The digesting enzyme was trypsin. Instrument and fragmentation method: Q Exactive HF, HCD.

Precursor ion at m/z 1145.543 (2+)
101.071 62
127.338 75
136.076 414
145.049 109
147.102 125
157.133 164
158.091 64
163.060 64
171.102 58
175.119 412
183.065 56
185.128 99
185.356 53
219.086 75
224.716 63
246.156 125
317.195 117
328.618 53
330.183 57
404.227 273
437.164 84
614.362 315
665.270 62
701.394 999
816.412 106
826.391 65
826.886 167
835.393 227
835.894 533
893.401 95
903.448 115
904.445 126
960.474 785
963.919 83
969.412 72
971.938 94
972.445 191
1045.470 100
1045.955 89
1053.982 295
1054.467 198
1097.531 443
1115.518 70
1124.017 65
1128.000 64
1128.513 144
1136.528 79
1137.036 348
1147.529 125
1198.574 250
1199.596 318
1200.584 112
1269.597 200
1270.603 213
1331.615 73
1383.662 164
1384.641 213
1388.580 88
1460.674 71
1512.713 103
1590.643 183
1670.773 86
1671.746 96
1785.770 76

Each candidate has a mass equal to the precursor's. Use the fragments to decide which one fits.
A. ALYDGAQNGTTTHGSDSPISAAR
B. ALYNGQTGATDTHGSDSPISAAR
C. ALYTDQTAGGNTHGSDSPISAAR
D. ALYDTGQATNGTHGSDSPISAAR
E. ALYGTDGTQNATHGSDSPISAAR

Candidate E, ALYGTDGTQNATHGSDSPISAAR.

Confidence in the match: high, 99%
Fragment matches: 101.071 immonium Q, 136.076 immonium Y, 157.133 a2, 158.091 y1-NH3, 175.119 y1, 185.128 b2, 246.156 y2, 317.195 y3, 330.183 b3-H2O, 404.227 y4, 437.164 int(YGTD), 614.362 y6, 701.394 y7, 816.412 y8, 826.391 y17-H2O++, 826.886 y17-NH3++, 835.393 y17++, 903.448 y9, 904.445 y9 isotope, 960.474 y10, 971.938 y20++, 972.445 y20++ isotope, 1097.531 y11, 1136.528 precursor-H2O++, 1137.036 precursor-NH3++, 1198.574 y12, 1269.597 y13, 1270.603 y13 isotope, 1383.662 y14